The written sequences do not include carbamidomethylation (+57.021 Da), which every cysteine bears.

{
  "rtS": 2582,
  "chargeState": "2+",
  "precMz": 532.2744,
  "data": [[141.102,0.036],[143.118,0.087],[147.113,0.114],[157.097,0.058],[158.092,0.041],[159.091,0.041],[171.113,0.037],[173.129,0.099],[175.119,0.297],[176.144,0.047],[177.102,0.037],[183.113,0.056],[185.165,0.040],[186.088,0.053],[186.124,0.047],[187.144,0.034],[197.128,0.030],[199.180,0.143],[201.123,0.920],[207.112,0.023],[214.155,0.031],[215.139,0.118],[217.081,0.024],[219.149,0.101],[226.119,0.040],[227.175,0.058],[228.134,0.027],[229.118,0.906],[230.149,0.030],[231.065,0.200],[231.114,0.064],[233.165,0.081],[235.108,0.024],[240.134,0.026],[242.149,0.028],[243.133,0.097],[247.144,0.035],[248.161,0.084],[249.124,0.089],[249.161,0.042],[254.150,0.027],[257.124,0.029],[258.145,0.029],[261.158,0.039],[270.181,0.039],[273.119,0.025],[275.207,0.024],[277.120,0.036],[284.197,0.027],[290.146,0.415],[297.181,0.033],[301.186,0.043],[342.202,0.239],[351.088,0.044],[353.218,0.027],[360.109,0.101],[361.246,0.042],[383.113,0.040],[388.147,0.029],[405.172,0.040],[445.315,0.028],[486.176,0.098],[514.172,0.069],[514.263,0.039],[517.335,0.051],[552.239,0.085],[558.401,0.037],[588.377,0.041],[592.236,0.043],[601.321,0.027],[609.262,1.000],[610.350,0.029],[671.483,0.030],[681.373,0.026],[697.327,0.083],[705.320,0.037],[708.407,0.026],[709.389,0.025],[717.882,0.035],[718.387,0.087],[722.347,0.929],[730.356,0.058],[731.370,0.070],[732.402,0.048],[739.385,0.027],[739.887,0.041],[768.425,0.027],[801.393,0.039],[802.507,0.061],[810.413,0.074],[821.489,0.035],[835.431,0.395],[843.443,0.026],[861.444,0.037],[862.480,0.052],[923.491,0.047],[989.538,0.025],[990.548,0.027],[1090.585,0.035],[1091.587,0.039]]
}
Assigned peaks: 175.119 is y1, 290.146 is y2, 405.172 is y3, 552.239 is y4, 609.262 is y5, 722.347 is y6, 835.431 is y7, 229.118 is b2, 342.202 is b3, 158.092 is y1-NH3, 273.119 is y2-NH3, 388.147 is y3-NH3, 592.236 is y5-NH3, 705.320 is y6-NH3, 201.123 is a2, 143.118 is LG-CO internal, 171.113 is LG internal, 199.180 is LL-CO internal, 227.175 is LL internal, 284.197 is LLG internal
Best hit: DLLLGFDDR (confident)
Molecular formula: C47H74N12O16
Explained intensity: 60%
Backbone bonds with an ion: 7 of 8
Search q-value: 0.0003

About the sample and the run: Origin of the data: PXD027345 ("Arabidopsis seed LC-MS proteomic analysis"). Sample species: Arabidopsis thaliana. Freeze-dried seeds extracted in Tris/sucrose/KCl/MgCl2 buffer with cycloheximide and chloramphenicol; chloroform/methanol precipitation; tryptic digest; Oasis HLB SPE cleanup; nanoAcquity 2-D UPLC coupled to Q Exactive HF. Conditions of this sample: strain: Columbia-0; material: germinating seeds; genotype: wild type; extract: total protein, chloroform/methanol precipitation, tryptic digest. The protease used was trypsin. Precursors were fragmented using HCD; instrument: Q Exactive HF.